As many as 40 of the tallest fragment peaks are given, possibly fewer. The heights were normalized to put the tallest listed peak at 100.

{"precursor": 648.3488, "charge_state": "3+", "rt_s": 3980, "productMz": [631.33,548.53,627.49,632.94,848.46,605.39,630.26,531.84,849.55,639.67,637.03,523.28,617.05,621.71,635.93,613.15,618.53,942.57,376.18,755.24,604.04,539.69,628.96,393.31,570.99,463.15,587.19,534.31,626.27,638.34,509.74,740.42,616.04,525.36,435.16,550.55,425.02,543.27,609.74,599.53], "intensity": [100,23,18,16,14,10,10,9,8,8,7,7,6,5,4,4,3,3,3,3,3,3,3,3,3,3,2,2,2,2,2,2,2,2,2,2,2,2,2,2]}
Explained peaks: 376.18 = y7++ | 848.46 = y8+ +P | 509.74 = y9++ +K[+42.0106] | 393.31 = b1+ +[+229.1629]-Y | 627.49 = b3+ +PH | 740.42 = b4+ +L | 548.53 = b7++ +GQK[+42.0106] | 849.55 = y8+ 13C
Sequence: [+229.1629]-YPHLGQK[+42.0106]PGGSDFLR
Chance of being right: 99%
Other candidates: n/a
Modifications: a TMT 6/10/11-plex tag on the N-terminus and acetylation on K7 | Chemical formula: C86[13C]4H136N23[15N]O24 | Calculated mass: 1942.0264 Da | Error: -0.9 ppm | Intensity explained: 24% | Bonds covered: 6 of 14 | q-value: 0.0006 | Source protein: cAMP-regulated phosphoprotein 19 (ARPP19, P56211) | Observed mass: 1942.025 Da | Order not shown by the fragments: P2-H3, G5-Q6, G9-R15

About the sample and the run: Source organism: Homo sapiens. Conditions of this sample: material: cells; health: high grade serous ovarian cancer; extract: acetyl-lysine peptide enrichment (acetylome); multiplexed conditions: cell line pairs (platinum-sensitive and resistant), carboplatin 8 h, 24 h or vehicle, plus bridge channel. The enzyme used for digestion was trypsin. Instrument: Orbitrap Fusion; fragmentation: CID. MS2 resolution: low (0.5 m/z tolerance).